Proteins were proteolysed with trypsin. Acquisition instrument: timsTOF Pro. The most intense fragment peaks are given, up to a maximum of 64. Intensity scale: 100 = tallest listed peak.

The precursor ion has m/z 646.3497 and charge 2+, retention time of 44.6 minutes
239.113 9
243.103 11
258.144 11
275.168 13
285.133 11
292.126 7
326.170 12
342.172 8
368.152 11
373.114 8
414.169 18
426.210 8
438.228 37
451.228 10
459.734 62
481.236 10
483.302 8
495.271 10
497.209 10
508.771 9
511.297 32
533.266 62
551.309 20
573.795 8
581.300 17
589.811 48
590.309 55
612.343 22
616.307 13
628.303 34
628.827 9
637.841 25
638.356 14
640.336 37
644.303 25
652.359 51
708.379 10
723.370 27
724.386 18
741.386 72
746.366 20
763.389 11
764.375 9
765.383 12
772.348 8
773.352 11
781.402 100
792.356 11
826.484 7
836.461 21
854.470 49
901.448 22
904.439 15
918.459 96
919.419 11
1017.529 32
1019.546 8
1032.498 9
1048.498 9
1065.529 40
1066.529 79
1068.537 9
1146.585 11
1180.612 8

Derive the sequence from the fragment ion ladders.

The uncharged mass of the precursor at m/z 646.3497 (2+) is 1290.685 Da.

The y series is read from the C-terminus and starts from water plus a proton (19.018):
y2 275.168: +256.150 = perhaps K + Q (order unknown)
y3 438.228: +163.060 = Y
y4 551.309: +113.081 = L/I
y5 652.359: +101.050 = T
y6 781.402: +129.043 = E
y7 918.459: +137.057 = H
y8 1065.529: +147.070 = F
The gap from the last y ion to the whole peptide (MH+) is 226.16, which corresponds to perhaps L/I + L/I

b series, reading in from the N-terminus, initial value a proton (1.007):
b? 511.297: +510.290 = a gap (residues unknown)
b? 640.336: +129.039 = E
b? 741.386: +101.050 = T
b? 854.470: +113.084 = L/I
b? 1017.529: +163.059 = Y
MH+ minus water minus the last b ion: 256.15 = perhaps K + Q (order unknown)

The steps fix <gap 226.16>FHETLY<gap 256.150>, where a mass stands for residues that they leave open. Any L could be I.

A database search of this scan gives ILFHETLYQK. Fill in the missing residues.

- IL: calculated 226.168, observed 226.16
- QK: calculated 256.154, observed 256.150
Total: 1290.697 Da calculated, 1290.685 Da from the precursor.

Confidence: firm
Assigned peaks: {"y2-NH3": 258.144, "y2": 275.168, "int(FH)": 285.133, "int(YQ)": 292.126, "int(HET)": 368.152, "y3": 438.228, "y7++": 459.734, "int(HETL)": 481.236, "a4": 483.302, "b4": 511.297, "y8++": 533.266, "y4": 551.309, "y9-NH3++": 581.300, "y9++": 589.811, "y9++ iso1": 590.309, "a5": 612.343, "precursor-NH3++": 637.841, "b5": 640.336, "y5": 652.359, "b6-H2O": 723.370, "b6": 741.386, "y6-H2O": 763.389, "y6-NH3": 764.375, "y6": 781.402, "b7-H2O": 836.461, "b7": 854.470, "y7": 918.459, "b8": 1017.529, "y8-NH3": 1048.498, "y8": 1065.529}